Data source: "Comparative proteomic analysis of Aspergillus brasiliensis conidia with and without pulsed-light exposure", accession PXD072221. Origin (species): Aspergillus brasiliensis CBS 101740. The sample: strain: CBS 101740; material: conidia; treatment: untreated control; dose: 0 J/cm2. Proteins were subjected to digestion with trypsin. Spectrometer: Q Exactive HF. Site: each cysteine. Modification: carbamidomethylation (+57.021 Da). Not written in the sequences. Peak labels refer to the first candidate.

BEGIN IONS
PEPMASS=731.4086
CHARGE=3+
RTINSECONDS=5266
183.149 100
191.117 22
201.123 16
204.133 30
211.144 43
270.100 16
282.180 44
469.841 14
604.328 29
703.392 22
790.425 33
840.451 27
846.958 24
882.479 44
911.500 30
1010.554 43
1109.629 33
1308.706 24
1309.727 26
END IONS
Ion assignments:
internal-PI-CO: 183.15
a2: 191.12
y2: 204.13
internal-PI: 211.14
internal-API: 282.18
y6: 604.33
y7: 703.39
y16^2: 790.43
y8: 840.45
y17^2: 846.96
y18^2: 882.48
y9: 911.50
y10: 1010.55
y11: 1109.63
y13: 1308.71
Rank 1: FAPIALGDVAQVVAHVLTGEGK (secure)
Mods: none
Chemical formula: C100H162N26O29
Calculated mass: 2191.2001 Da
Intensity explained: 88%
Protein match: NmrA-like domain-containing protein (ASPBRDRAFT_208055, A0A1L9UF33)
Protein's organism: Aspergillus brasiliensis
Measured neutral mass: 2191.204 Da
Stretches of unproven order: F1-I4, G7-V9, A10-Q11, L17-E20, G21-K22